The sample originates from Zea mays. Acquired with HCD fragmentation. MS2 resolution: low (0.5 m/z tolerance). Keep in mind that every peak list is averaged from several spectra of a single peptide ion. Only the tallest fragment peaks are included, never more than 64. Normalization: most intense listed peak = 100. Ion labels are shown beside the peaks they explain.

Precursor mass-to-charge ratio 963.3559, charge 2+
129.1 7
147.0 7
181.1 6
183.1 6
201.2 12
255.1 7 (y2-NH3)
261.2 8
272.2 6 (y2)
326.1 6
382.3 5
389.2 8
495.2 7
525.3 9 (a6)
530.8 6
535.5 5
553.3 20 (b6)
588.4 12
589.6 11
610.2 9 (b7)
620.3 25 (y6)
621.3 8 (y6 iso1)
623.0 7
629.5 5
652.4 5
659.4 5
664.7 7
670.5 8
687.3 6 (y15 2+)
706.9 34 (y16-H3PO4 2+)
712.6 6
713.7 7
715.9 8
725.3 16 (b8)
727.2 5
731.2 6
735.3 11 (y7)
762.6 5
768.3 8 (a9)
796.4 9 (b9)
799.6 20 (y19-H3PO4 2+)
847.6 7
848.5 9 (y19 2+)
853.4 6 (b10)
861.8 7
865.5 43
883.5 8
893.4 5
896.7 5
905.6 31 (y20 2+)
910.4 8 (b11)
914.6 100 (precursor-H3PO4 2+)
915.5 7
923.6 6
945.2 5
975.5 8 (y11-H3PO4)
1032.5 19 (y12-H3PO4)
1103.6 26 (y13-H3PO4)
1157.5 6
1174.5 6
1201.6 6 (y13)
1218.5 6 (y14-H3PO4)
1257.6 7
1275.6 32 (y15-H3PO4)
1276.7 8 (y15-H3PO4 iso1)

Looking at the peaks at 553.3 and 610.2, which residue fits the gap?
Delta = 56.9; match: glycine (G) (residue mass 57.0).

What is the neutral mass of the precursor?
1924.697 Da, i.e. (m/z − 1.00728) × 2.

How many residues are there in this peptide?
The peptide has 21 residues.

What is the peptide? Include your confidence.
  DDGGAHGDAGGGGS[+79.9663]DGGSFPR: very strong, 99%